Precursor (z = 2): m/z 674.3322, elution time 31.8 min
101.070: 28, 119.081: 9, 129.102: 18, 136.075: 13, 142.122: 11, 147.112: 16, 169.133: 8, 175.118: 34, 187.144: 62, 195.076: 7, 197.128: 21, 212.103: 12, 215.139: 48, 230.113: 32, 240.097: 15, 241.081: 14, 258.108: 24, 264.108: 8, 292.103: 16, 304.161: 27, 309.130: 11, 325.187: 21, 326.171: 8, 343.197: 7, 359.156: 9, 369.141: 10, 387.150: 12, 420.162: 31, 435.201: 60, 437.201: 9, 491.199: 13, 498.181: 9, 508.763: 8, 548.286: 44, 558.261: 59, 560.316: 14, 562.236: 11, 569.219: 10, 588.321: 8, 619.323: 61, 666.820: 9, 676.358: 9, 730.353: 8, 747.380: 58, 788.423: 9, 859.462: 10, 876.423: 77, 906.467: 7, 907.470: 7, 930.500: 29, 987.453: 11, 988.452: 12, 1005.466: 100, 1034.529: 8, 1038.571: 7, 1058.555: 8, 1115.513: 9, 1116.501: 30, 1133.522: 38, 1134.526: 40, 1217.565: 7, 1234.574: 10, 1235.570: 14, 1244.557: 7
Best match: LTQEEQALMER, probability 0.99
Modified residues: none
Elemental formula: C55H94N16O21S
Monoisotopic mass: 1346.6500 Da
Precursor mass error: -0.1 ppm
Explained intensity: 74%
Bond coverage: 10 of 10
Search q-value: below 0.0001
Species: Prevotella intermedia
Measured neutral mass: 1346.650 Da
Order taken from the database: none
Annotation: imm Q (101.07); y1 (175.12); a2 (187.14); b2-18 (197.13); internal TQ-18 (212.10); b2 (215.14); internal TQ (230.11); internal QE-18 (240.10); internal QE (258.11); y2 (304.16); b3-18 (325.19); b3-17 (326.17); b3 (343.20); internal TQE (359.16); internal QEE-18 (369.14); internal QEE (387.15); y3 (435.20); y4 (548.29); y9-18^2 (558.26); y5 (619.32); y6-17 (730.35); y6 (747.38); y7 (876.42); y8-18 (987.45); y8-18 M+1 (988.45); y8 (1005.47); y9-18 (1115.51); y9-17 (1116.50); y9 (1133.52); y9 M+1 (1134.53); y10 (1234.57); y10 M+1 (1235.57)

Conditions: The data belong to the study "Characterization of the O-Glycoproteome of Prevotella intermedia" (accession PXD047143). The specimen is from Prevotella intermedia ATCC 25611 = DSM 20706. Experimental condition: strain: ATCC 25611. Digested with trypsin. Instrument | Orbitrap Fusion Lumos.